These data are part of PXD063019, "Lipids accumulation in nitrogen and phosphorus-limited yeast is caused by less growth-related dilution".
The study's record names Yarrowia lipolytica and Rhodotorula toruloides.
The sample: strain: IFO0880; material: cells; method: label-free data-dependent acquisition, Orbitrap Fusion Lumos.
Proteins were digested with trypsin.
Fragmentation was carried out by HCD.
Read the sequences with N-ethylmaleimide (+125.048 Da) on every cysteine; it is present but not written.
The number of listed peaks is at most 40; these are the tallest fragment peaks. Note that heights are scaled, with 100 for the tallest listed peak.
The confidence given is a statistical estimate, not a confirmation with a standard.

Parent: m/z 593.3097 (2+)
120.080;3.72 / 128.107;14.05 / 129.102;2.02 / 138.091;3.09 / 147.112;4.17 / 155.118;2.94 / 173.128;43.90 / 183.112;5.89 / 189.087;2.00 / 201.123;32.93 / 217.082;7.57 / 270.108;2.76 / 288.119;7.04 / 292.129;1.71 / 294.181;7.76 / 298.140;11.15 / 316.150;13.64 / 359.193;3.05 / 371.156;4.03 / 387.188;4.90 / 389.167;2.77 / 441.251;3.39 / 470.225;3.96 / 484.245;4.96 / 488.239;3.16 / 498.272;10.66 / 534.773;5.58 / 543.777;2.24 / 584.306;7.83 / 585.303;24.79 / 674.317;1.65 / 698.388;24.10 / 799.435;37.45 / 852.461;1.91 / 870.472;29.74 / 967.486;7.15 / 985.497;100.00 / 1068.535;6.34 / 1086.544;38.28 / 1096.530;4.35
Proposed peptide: VTDATLSGFFK (firm)
Modifications: none; Formula: C55H84N12O17; Calculated monoisotopic mass: 1184.6077 Da; Bond coverage: 10 of 10; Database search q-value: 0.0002; Observed mass: 1184.605 Da
Fragment matches:
- y9+, 985.497
- a2+, 173.128
- y10+, 1086.544
- y7+, 799.435
- b2+, 201.123
- y8+, 870.472
- y5+, 585.303
- y6+, 698.388
- b3+, 316.150
- b3-H2O+, 298.140
- y4+, 498.272
- parent-H2O++, 584.306
- y2+, 294.181
- int TD, 217.082
- y9-H2O+, 967.486
- int TDA, 288.119
- y10-H2O+, 1068.535
- b2-H2O+, 183.112
- y10-H2O++, 534.773
- y9-H2O++, 484.245
- b4+, 387.188
- y1+, 147.112
- b5-H2O+, 470.225
- imm. F, 120.080
- y3+, 441.251
- b5+, 488.239
- a4+, 359.193
- int TDAT, 389.167
- int TDA-H2O, 270.108
- y10++, 543.777
- y1-H2O+, 129.102
- int TD-CO, 189.087
- y8-H2O+, 852.461
- int SGF, 292.129